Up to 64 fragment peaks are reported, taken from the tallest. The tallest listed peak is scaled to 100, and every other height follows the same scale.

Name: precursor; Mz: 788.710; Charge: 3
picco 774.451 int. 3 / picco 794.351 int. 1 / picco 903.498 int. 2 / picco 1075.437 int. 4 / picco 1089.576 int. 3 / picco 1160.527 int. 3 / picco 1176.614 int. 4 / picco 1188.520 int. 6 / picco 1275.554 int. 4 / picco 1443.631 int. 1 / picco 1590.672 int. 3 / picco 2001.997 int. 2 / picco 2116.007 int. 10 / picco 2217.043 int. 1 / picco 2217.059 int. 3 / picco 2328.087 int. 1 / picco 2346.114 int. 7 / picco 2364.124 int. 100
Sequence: FTDDDKTDHLSWEWNLTIK [very likely]
Modifications: none | Chemical formula: C107H154N26O35 | Calculated monoisotopic mass: 2363.1070 Da | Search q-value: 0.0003 | Organism: Homo sapiens | Measured neutral mass: 2363.108 Da
Peak annotations: y6 at 774.45; y7 at 903.50; b9 at 1075.44; y8 at 1089.58; a10 at 1160.53; y9 at 1176.61; b10 at 1188.52; b11 at 1275.55; b12-H2O at 1443.63; b13 at 1590.67; y17 at 2116.01; y18 at 2217.04; precursor at 2364.12

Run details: Source species: Homo sapiens. The sample was digested using trypsin. The instrument was timsTOF Pro. Peaks come from MaxQuant's processed lists, in which most multiply charged fragments are given as 1+.